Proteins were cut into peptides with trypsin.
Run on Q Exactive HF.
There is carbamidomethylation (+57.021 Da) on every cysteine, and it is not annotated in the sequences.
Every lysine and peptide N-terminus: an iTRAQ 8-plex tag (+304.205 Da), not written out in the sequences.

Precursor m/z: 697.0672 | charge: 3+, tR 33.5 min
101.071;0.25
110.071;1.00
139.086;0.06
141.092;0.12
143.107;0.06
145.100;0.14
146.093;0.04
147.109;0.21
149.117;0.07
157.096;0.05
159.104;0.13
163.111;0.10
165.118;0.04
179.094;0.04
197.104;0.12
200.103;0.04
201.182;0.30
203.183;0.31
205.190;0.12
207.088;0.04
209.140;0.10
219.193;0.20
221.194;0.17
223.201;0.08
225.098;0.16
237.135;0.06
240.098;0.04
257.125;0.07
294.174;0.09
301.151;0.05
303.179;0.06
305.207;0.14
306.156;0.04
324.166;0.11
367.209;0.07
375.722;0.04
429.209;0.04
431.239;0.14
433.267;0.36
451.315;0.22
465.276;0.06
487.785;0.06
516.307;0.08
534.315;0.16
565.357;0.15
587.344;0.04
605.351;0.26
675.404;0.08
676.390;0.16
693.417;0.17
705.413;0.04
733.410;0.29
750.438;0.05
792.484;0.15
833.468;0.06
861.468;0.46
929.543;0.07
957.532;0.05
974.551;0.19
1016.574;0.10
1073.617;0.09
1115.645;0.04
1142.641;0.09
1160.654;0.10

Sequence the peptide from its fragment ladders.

The precursor at m/z 697.0672, charge 3+, has a neutral mass of 2088.180 Da.

y ladder (C-terminus first), start = water + proton (19.018):
y1 451.315: +432.297 = K(+304.21)
y2 565.357: +114.042 = N
y3 693.417: +128.060 = Q
y4 792.484: +99.067 = V
y5 929.543: +137.059 = H
y6 1016.574: +87.031 = S
y7 1115.645: +99.071 = V
MH+ minus the last y ion: 973.54 = a gap (residues unknown)

b series read N-terminus first; origin at a proton (1.007):
b1 433.267: +432.260 = Q with the terminal +304.21
b2 534.315: +101.048 = T
b3 605.351: +71.036 = A
b4 733.410: +128.059 = Q
b5 861.468: +128.058 = Q
b6 974.551: +113.083 = L/I
b7 1073.617: +99.066 = V
b8 1160.654: +87.037 = S

Matched to QTAQQIVSHVQNK, 2088.190 Da calc. Telling L from I takes more than these masses.

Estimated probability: 0.99
Peaks accounted for: [(101.071, "Q immonium"), (110.071, "H immonium"), (197.104, "int. SH-CO"), (200.103, "int. AQ"), (207.088, "int. SH-H2O"), (209.140, "int. HV-CO"), (225.098, "int. SH"), (237.135, "int. HV"), (257.125, "int. QQ"), (301.151, "int. TAQ"), (306.156, "int. VSH-H2O"), (324.166, "int. VSH"), (429.209, "int. TAQQ"), (433.267, "b1"), (451.315, "y1"), (465.276, "y5(2+)"), (516.307, "b2-H2O"), (534.315, "b2"), (565.357, "y2"), (587.344, "b3-H2O"), (605.351, "b3"), (675.404, "y3-H2O"), (676.390, "y3-NH3"), (693.417, "y3"), (705.413, "a4"), (733.410, "b4"), (792.484, "y4"), (833.468, "a5"), (861.468, "b5"), (929.543, "y5"), (957.532, "b6-NH3"), (974.551, "b6"), (1016.574, "y6"), (1073.617, "b7"), (1115.645, "y7"), (1142.641, "b8-H2O"), (1160.654, "b8")]